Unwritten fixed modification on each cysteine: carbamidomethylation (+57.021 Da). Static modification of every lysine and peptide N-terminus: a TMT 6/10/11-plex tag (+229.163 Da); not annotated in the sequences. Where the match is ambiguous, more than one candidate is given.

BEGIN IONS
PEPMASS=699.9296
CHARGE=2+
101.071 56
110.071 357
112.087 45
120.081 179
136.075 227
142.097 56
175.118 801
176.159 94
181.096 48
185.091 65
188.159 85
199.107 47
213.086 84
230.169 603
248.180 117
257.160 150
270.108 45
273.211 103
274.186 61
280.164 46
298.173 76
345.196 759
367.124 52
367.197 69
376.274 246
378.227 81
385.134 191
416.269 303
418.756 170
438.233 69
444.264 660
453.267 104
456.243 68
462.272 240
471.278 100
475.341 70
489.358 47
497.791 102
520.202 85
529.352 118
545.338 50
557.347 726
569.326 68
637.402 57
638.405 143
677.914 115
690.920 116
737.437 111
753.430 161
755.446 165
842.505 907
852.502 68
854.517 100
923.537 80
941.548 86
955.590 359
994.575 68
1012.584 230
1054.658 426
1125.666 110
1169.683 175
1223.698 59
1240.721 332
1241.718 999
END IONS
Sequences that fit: {"DVLPTVSAIVR": "99%"}
Modified residues: only the fixed ones | Monoisotopic mass: 1397.8445 Da | Explained intensity: 59% | Bonds covered: 9 of 10 | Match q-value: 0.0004 | Species: Nematostella vectensis
Marked peaks: 112.087 [immonium R-17], 175.118 [y1], 181.096 [PT-18 internal], 199.107 [PT internal], 230.169 [whole tag], 257.160 [y2-17], 274.186 [y2], 280.164 [PTV-18 internal], 298.173 [PTV internal], 345.196 [b1], 416.269 [a2], 444.264 [b2], 456.243 [PTVSA internal], 529.352 [a3], 545.338 [y5], 557.347 [b3], 569.326 [PTVSAI internal], 690.920 [parent-18^2+], 737.437 [b5-18], 755.446 [b5], 842.505 [y8], 854.517 [b6], 923.537 [b7-18], 941.548 [b7], 955.590 [y9], 994.575 [b8-18], 1012.584 [b8], 1054.658 [y10], 1125.666 [b9]

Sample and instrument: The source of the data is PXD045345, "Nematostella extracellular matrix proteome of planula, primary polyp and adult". This sample is of Nematostella vectensis origin. The proteins were cleaved with trypsin. The instrument in this experiment was Q Exactive.